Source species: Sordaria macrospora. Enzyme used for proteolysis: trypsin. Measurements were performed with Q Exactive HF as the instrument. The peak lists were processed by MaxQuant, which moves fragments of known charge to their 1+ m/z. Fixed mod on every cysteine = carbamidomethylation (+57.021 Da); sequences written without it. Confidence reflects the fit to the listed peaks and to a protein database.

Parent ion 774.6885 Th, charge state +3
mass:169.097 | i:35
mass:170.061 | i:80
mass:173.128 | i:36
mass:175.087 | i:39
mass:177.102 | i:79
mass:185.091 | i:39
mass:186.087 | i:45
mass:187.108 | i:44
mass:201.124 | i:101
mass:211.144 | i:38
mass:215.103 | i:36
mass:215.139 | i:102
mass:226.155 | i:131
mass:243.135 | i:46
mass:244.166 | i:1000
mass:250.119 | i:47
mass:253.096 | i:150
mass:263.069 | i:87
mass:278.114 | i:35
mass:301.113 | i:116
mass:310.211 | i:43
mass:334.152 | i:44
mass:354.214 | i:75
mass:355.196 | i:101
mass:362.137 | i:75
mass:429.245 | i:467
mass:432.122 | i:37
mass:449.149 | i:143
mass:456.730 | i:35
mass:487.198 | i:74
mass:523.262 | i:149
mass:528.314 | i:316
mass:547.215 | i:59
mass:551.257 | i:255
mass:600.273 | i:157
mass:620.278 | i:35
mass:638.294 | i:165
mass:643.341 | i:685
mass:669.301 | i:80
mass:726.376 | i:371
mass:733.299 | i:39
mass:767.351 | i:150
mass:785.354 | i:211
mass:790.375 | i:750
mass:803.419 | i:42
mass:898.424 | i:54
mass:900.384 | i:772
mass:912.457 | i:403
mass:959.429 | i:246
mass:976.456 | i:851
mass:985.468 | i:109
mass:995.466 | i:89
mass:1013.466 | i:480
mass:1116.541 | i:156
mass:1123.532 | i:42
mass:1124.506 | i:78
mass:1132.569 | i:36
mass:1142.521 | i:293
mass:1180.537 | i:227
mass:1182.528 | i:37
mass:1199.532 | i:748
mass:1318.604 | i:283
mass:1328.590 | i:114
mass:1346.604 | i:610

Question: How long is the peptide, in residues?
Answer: A total of 20 residues.

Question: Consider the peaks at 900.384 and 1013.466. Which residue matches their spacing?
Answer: The interval measures 113.082 and matches leucine or isoleucine (L/I), residue mass 113.084.

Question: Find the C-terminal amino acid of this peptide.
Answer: K, lysine.

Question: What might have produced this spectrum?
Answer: DGQLHSFDLEGFWM(+15.99)DVGQPK
Confidence in the match: 0.99

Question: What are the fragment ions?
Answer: int. GQ = 186.087 | int. DV-CO = 187.108 | int. DV = 215.103 | int. LE-CO = 215.139 | y2-H2O = 226.155 | int. LE = 243.135 | y2 = 244.166 | int. M(+15.99)D = 263.069 | b3 = 301.113 | int. FW = 334.152 | y3-H2O = 354.214 | y3-NH3 = 355.196 | int. M(+15.99)DV = 362.137 | y4 = 429.245 | int. WM(+15.99)D = 449.149 | a5 = 523.262 | y5 = 528.314 | b5 = 551.257 | b11^2 = 600.273 | b6-H2O = 620.278 | b6 = 638.294 | y6 = 643.341 | y7-CH4SO = 726.376 | b7-H2O = 767.351 | b7 = 785.354 | y7 = 790.375 | b8 = 900.384 | y8-CH4SO = 912.457 | y8-NH3 = 959.429 | y8 = 976.456 | a9 = 985.468 | b9-H2O = 995.466 | b9 = 1013.466 | y10-CH4SO = 1116.541 | y9 = 1123.532 | b10-H2O = 1124.506 | b10 = 1142.521 | y10 = 1180.537 | b11 = 1199.532 | a12 = 1318.604 | b12-H2O = 1328.590 | b12 = 1346.604